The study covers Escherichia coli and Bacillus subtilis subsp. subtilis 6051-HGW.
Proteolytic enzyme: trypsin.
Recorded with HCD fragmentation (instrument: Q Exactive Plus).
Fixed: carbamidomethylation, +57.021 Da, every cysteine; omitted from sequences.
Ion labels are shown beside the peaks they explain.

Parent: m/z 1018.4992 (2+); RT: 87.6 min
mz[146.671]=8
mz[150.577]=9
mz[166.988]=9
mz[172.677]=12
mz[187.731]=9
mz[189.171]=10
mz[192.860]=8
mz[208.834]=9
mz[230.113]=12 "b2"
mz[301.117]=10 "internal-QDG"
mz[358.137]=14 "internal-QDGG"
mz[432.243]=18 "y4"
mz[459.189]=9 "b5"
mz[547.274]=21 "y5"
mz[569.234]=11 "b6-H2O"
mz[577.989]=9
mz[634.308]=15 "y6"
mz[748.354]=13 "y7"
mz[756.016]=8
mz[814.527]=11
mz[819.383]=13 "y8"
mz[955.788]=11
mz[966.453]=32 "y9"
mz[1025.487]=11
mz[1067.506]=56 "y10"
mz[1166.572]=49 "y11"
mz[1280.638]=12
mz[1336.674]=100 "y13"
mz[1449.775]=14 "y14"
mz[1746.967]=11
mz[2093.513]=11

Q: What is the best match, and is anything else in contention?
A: TQDGGQIGIVTFANSDGLDK (prob. 99%)

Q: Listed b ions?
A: b2 and b5.